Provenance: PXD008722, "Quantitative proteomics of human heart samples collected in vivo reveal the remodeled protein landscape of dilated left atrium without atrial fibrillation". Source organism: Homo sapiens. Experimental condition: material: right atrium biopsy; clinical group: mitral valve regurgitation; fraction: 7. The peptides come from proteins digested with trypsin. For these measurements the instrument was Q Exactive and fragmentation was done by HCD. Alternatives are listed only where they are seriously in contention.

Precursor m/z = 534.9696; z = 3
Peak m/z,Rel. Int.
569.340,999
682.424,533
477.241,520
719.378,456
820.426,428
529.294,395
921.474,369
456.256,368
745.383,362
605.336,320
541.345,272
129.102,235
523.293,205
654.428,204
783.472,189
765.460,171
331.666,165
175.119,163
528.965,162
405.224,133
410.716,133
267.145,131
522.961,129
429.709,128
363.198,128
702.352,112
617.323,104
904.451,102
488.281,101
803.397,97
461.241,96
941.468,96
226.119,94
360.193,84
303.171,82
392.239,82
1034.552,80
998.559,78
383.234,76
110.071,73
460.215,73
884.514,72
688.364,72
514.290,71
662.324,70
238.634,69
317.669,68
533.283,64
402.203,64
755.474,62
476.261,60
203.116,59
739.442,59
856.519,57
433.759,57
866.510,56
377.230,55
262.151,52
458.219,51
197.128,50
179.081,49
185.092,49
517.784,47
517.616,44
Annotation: 175.119: y1; 262.151: y2; 303.171: y5^2; 360.193: y6^2; 363.198: y3; 383.234: b7-H2O^2; 392.239: b7^2; 402.203: y7-NH3^2; 410.716: y7^2; 433.759: b8-H2O^2; 456.256: b4; 460.215: y4-NH3; 461.241: y8^2; 477.241: y4; 517.784: y9^2; 528.965: prec-H2O^3; 529.294: prec-NH3^3; 541.345: a5; 569.340: b5; 605.336: y5; 654.428: a6; 682.424: b6; 702.352: y6-NH3; 719.378: y6; 755.474: a7; 765.460: b7-H2O; 783.472: b7; 803.397: y7-NH3; 820.426: y7; 856.519: a8; 866.510: b8-H2O; 884.514: b8; 904.451: y8-NH3; 921.474: y8; 998.559: b9; 1034.552: y9
Plausible peptides:
- REIGILTTNKNTSR [almost certain, 99%]
Molecular formula: C66H119N23O23 | Calculated mass: 1601.8849 Da | Matched intensity: 72%